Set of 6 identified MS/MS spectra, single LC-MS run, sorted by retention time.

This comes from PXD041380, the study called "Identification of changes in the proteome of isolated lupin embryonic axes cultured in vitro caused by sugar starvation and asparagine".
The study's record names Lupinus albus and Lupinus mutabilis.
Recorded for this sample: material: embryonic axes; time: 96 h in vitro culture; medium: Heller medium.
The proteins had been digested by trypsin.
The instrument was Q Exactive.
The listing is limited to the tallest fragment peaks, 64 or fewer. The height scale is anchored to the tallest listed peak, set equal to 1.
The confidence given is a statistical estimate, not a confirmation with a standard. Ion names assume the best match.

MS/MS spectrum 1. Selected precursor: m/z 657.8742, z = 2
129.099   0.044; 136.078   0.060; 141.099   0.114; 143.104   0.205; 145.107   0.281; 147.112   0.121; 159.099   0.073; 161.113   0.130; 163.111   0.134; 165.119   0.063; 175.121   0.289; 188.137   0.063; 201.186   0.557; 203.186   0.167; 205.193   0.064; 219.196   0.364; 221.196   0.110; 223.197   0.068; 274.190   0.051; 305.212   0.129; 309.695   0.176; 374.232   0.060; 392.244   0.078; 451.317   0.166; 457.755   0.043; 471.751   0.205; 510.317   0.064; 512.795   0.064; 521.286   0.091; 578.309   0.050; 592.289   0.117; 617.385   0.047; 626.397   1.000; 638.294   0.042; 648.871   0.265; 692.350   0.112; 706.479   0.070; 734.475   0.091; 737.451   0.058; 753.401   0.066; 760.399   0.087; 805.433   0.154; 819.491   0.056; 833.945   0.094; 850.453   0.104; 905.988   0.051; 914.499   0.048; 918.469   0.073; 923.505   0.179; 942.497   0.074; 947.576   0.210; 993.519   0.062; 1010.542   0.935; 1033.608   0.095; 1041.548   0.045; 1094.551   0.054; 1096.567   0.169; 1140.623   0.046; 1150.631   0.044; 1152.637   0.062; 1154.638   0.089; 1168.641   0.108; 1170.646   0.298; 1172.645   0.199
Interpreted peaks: y1 (175.121), parent-H2O 2+ (648.871), b6 2+ (471.751), y8 (923.505), b5 (805.433), whole tag (305.212), b4 (692.350), b7 2+ (521.286), b1 (392.244), b6 (942.497), y4 (510.317), y6 (737.451), y2 (274.190), b3 (578.309), a6 (914.499), b8 (1140.623), b7 (1041.548)
Rank 1: (itraq8)-SGENIHVVR 99%

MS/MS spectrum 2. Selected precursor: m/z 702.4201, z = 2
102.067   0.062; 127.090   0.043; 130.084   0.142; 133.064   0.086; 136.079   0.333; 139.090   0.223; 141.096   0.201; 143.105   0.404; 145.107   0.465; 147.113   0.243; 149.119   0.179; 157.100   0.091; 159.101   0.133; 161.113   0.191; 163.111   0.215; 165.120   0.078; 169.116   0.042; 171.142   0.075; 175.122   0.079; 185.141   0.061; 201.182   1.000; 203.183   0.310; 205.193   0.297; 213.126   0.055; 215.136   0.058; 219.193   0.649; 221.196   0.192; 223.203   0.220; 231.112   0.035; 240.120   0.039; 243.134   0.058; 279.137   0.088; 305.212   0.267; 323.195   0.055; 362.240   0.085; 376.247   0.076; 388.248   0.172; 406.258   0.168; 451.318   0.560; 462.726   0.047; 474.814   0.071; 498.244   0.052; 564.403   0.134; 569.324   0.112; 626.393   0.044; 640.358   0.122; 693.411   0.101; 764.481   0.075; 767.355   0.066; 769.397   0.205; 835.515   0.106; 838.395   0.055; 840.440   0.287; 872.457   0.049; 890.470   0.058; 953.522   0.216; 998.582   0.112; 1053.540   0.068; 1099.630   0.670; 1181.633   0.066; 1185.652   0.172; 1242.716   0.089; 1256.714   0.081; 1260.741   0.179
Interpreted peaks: y1 (451.318), b5 (840.440), whole tag (305.212), b6 (953.522), b4 (769.397), b1 (406.258), y2 (564.403), b3 (640.358), b2 (569.324), y6 (998.582), y5 (835.515), parent-H2O 2+ (693.411), y4 (764.481)
Rank 1: (itraq8)-TYAEAIK(itraq8) 99%

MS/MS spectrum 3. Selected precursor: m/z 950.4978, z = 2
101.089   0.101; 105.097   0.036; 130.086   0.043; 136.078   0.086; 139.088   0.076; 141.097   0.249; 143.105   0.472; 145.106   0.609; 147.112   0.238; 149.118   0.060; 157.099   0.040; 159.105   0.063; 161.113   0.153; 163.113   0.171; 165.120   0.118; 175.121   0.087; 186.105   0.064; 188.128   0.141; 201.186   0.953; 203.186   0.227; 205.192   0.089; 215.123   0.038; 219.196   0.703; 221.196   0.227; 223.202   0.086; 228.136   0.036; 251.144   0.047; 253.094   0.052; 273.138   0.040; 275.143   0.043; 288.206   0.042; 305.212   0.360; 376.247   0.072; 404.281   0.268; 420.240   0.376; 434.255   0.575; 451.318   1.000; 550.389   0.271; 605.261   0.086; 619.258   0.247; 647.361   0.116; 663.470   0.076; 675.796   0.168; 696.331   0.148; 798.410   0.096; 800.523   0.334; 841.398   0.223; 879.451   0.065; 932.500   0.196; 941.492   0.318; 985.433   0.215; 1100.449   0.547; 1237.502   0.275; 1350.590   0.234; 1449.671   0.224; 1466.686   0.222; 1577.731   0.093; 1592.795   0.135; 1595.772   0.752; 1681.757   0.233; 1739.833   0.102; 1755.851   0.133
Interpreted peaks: y1 (451.318), b1 (434.255), b7 (1100.449), whole tag (305.212), y4 (800.523), parent-H2O 2+ (941.492), b8 (1237.502), y2 (550.389), b8 2+ (619.258), b9 (1350.590), b10 (1449.671), b6 (985.433), b9 2+ (675.796), b3 (696.331), y3 (663.470)
Rank 1: (itraq8)-EC(mmts)LSSDDHLVK(itraq8) 90%

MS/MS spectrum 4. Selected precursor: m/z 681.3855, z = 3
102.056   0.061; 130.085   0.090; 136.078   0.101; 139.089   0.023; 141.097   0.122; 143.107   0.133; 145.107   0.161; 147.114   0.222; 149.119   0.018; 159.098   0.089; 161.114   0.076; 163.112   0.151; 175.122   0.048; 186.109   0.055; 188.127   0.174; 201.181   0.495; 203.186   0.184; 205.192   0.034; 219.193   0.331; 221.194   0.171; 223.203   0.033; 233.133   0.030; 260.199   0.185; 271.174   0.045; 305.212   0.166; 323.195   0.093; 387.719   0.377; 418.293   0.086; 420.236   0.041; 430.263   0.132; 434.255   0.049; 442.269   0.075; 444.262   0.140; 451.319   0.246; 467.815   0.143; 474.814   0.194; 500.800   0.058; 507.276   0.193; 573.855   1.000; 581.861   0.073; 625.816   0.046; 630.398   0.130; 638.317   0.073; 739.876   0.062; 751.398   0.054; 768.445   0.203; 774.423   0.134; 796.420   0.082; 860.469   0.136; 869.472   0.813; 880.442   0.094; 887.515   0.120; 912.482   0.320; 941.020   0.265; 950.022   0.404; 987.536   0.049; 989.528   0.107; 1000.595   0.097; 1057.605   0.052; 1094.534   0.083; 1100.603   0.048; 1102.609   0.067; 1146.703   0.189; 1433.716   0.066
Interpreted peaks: y1 (451.319), y10 2+ (768.445), y5 2+ (474.814), b2 (507.276), whole tag (305.212), b5 (880.442), b7 (1094.534), b11 2+ (796.420), b3 (638.317), y7 2+ (581.861), b10 2+ (739.876), imm E (102.056), b4 (751.398), b8 2+ (625.816)
Rank 1: (itraq8)-SDMLEVDREVIK(itraq8) 90%

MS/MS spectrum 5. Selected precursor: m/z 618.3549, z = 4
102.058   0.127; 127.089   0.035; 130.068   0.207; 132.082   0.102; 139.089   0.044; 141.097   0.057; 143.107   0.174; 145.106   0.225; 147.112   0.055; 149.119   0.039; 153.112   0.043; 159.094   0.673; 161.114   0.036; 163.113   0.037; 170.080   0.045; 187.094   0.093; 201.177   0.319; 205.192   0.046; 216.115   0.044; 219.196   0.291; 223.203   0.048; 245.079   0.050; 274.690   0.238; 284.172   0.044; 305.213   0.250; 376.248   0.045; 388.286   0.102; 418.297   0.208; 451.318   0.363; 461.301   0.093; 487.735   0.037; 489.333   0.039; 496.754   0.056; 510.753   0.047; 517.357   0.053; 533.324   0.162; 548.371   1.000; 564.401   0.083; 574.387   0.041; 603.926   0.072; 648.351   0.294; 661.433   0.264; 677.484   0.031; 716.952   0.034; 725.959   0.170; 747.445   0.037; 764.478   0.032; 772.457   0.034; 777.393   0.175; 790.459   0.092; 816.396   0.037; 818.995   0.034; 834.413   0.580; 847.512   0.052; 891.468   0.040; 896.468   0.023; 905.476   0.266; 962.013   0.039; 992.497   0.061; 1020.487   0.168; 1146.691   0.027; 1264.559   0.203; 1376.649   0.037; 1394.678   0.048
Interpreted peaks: y2 (548.371), imm W (159.094), b5 (834.413), y1 (451.318), b3 (648.351), b10 2+ (905.476), y6 2+ (661.433), whole tag (305.213), y2 2+ (274.690), b1 (418.297), b8 (1264.559), b4 (777.393), y7 2+ (725.959), b6 (1020.487), b2 (533.324), EDLK(itraq8) internal (790.459), y5 2+ (603.926), a6 (992.497), y9 2+ (847.512), DE internal (245.079), b11 2+ (962.013), b5-H2O (816.396), y8 2+ (818.995), y7-H2O 2+ (716.952), b10-H2O 2+ (896.468)
Rank 1: (itraq8)-LDDEGWEDLK(itraq8)LPK(itraq8) 99%

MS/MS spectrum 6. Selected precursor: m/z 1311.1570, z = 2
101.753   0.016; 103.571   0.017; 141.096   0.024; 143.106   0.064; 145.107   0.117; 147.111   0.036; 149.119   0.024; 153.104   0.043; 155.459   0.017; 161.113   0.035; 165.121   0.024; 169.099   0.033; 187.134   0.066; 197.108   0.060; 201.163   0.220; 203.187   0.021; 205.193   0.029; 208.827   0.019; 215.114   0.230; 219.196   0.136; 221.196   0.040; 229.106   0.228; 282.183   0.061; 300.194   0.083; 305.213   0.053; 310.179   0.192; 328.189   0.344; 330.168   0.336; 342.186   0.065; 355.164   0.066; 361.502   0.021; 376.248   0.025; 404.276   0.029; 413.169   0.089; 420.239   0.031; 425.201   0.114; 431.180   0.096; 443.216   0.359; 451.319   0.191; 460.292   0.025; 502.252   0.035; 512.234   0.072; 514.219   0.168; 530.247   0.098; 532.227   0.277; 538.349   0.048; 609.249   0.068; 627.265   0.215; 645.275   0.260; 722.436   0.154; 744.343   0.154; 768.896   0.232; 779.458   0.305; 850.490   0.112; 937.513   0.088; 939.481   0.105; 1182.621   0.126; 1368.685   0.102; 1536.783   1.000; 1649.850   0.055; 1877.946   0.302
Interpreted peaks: b4 (443.216), b3 (328.189), TLD internal (330.168), y5 (779.458), y17 (1877.946), b6 (645.275), b6-H2O (627.265), b3-H2O (310.179), y1 (451.319), b7 (744.343), y4 (722.436), b4-H2O (425.201), y6 (850.490), y17 2+ (939.481), b5 (530.247), LDSD internal (431.180), a3 (300.194), b5-H2O (512.234), PAGE internal (355.164), MIP internal (342.186), IPA internal (282.183), whole tag (305.213), y2 (538.349), a5 (502.252), PA internal (169.099)
Rank 1: (ac)-ATLDSDVAMIPAGEPSSSAGPSSK(itraq8) 90%